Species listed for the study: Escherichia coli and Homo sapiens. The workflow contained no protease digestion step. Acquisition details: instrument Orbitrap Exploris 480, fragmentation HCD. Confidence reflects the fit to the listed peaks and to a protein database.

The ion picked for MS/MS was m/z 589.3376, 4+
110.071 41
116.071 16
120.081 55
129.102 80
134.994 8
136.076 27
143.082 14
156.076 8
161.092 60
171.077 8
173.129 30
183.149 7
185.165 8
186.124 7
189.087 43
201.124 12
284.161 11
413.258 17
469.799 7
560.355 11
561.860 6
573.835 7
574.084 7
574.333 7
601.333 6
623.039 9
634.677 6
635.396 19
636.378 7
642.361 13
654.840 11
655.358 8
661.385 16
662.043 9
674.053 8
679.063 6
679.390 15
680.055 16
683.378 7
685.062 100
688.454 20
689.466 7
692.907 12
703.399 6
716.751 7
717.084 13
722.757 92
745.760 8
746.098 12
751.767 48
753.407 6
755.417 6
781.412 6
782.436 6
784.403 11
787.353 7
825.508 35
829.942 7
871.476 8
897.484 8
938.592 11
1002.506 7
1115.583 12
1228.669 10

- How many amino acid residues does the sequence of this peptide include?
  It has 20 residues.

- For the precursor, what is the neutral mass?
  A neutral mass of 2353.321 Da follows from (m/z − 1.00728) × 4.

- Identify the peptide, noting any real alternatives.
  TSIADRLNVDFALIHKERKK, very high, 99%

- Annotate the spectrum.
  imm H	110.071
imm F	120.081
y(1)-H2O	129.102
a(2)	161.092
b(2)-H2O	171.077
internal-SI-CO	173.129
b(2)	189.087
internal-SI	201.124
b(3)-H2O	284.161
y(6)++	413.258
y(7)++	469.799
y(4)	560.355
y(9)++	561.860
y(15)+++	623.039
y(10)++	635.396
y(16)+++	661.385
y(17)+++	685.062
y(5)	688.454
y(11)++	692.907
y(18)+++	722.757
y(19)+++	751.767
y(6)	825.508
b(8)	871.476
y(7)	938.592

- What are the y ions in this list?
  y4, y5, y6, y7, y9, y10, y11, y15, y16, y17, y18 and y19.

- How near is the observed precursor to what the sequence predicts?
  The theoretical m/z is 589.3380, which gives an error of -0.7 ppm.

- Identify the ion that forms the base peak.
  m/z 685.062, ion y(17)+++, the last 17 residues (ADRLNVDFALIHKERKK), charge 3+.